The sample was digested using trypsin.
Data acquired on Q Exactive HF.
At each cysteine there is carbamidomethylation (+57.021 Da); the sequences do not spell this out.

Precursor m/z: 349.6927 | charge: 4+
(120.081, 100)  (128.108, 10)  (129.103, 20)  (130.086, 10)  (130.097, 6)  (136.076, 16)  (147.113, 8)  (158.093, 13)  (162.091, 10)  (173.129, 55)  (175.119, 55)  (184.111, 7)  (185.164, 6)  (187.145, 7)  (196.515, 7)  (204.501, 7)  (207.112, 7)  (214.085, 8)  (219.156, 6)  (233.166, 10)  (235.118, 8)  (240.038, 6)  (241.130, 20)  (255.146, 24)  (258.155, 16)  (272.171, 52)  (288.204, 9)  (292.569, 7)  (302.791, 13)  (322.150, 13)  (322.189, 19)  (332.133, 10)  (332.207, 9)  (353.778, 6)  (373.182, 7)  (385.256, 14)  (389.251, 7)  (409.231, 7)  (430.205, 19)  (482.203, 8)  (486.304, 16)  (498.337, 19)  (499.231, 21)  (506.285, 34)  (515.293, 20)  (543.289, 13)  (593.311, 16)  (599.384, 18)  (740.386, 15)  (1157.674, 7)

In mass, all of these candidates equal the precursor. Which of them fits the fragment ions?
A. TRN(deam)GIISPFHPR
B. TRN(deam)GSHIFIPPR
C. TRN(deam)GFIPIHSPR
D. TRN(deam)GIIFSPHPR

The answer is D. b and y ions matched to peaks: 8 for A, 5 for B, 5 for C and 10 for D.

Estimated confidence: 0.99
Peak identities: F immonium at 120.081, y1-NH3 at 158.093, y1 at 175.119, int PH at 235.118, b2-NH3 at 241.130, y2-NH3 at 255.146, b2 at 258.155, y2 at 272.171, int SPH at 322.150, b3 at 373.182, y3 at 409.231, b4 at 430.205, y4 at 506.285, a5 at 515.293, b5 at 543.289, y5 at 593.311, y6 at 740.386